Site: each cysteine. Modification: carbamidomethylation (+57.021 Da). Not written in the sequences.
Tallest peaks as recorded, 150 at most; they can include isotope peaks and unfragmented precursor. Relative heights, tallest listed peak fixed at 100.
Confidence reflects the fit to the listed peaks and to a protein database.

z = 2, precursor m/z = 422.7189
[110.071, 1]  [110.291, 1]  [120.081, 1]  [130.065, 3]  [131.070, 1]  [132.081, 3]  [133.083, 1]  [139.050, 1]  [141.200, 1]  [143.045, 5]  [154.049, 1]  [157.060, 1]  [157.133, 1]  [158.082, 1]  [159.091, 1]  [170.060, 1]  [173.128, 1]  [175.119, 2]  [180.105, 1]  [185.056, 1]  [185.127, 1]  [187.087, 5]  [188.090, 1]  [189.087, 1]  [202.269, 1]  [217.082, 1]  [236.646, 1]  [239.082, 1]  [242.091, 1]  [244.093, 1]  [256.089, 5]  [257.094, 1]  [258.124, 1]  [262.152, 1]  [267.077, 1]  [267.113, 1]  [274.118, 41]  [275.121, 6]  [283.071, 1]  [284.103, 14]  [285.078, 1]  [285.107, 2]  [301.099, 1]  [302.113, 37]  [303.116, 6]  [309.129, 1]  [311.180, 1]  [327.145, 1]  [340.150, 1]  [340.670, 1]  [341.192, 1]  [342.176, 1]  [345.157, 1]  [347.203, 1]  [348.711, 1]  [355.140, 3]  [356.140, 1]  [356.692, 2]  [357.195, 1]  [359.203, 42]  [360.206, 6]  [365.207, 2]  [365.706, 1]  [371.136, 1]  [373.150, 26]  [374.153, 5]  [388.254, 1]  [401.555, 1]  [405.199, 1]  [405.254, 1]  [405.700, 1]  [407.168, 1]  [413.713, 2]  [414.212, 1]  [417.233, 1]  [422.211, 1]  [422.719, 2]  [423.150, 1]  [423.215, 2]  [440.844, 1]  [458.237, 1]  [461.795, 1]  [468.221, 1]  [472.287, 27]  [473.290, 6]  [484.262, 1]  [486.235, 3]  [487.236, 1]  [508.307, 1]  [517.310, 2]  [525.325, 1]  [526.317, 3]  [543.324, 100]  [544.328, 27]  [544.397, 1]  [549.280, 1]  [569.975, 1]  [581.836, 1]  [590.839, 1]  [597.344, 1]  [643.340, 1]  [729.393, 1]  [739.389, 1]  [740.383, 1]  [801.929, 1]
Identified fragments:
  175.119 y1
  262.152 y2
  359.203 y3
  472.287 y4
  236.646 y4++
  543.324 y5
  365.207 y6++
  302.113 b2
  373.150 b3
  486.235 b4
  341.192 y3-H2O
  342.176 y3-NH3
  356.692 y6-NH3++
  284.103 b2-H2O
  355.140 b3-H2O
  468.221 b4-H2O
  274.118 a2
  345.157 a3
  458.237 a4
  413.713 precursor-H2O++
  422.719 precursor++
  157.133 internal AL-CO
  185.127 internal AL
  258.124 internal WA
  159.091 imm. W
  275.121 a2 isotope
  285.107 b2-H2O isotope
  303.116 b2 isotope
  356.140 b3-H2O isotope
  357.195 y6-NH3++ isotope
  360.206 y3 isotope
  365.706 y6++ isotope
  374.153 b3 isotope
  414.212 precursor-H2O++ isotope
  473.290 y4 isotope
  487.236 b4 isotope
  544.328 y5 isotope
Rank 1: DWALPSR (firm)
PTMs: none; Formula: C38H57N11O11; Calculated monoisotopic mass: 843.4239 Da; Mass error: -0.8 ppm; Share of listed intensity explained: 88%; Bond coverage: 6 of 6; Precursor neutral mass: 843.423 Da; Order not fixed by the main ion series: none

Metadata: Sample conditions: run type: standard. Fragmentation technique: HCD. The peptides are synthetic standards.